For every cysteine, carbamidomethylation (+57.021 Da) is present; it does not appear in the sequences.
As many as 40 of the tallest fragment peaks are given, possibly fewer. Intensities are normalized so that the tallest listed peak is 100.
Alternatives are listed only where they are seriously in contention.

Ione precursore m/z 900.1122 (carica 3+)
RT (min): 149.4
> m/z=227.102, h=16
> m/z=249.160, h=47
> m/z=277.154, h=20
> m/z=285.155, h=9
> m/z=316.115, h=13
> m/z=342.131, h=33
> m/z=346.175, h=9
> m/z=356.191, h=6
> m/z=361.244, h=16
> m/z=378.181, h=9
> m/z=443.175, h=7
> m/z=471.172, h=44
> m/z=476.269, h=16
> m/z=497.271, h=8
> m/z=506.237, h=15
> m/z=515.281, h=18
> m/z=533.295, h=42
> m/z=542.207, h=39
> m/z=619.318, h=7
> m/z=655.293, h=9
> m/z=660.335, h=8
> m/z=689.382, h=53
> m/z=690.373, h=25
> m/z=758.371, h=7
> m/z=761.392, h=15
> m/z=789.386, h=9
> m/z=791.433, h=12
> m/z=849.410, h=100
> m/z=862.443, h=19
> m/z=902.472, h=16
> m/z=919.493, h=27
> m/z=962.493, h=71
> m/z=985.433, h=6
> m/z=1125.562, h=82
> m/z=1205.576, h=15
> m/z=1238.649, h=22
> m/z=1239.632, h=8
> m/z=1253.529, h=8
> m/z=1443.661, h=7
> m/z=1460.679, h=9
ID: YLSISNIQPEDEAIYICGVGDTIK
Posterior probability: 90%
Modified residues: only the fixed ones | Molecular formula: C119H188N28O41S | Precursor error: -2.2 ppm | Intensity explained: 81% | Stretches of unproven order: Y1-L2, S3-I7, P9-A13, G18-V19, T22-K24
Matched peaks:
ion	m/z
PE internal	227.102
a2	249.160
b2	277.154
DEA internal	316.115
PED internal	342.131
b3-H2O	346.175
NIQ internal	356.191
y3	361.244
PEDE internal	471.172
y4	476.269
y5-H2O	515.281
y5	533.295
PEDEA internal	542.207
PEDEAI internal	655.293
b6-H2O	660.335
y7	689.382
b7	791.433
y8	849.410
b8-NH3	902.472
b8	919.493
y9	962.493
y10	1125.562
y11	1238.649
b13-NH3	1443.661
b13	1460.679

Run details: Digestion of the proteins employed trypsin. The experiment used Q Exactive Plus as its mass spectrometer.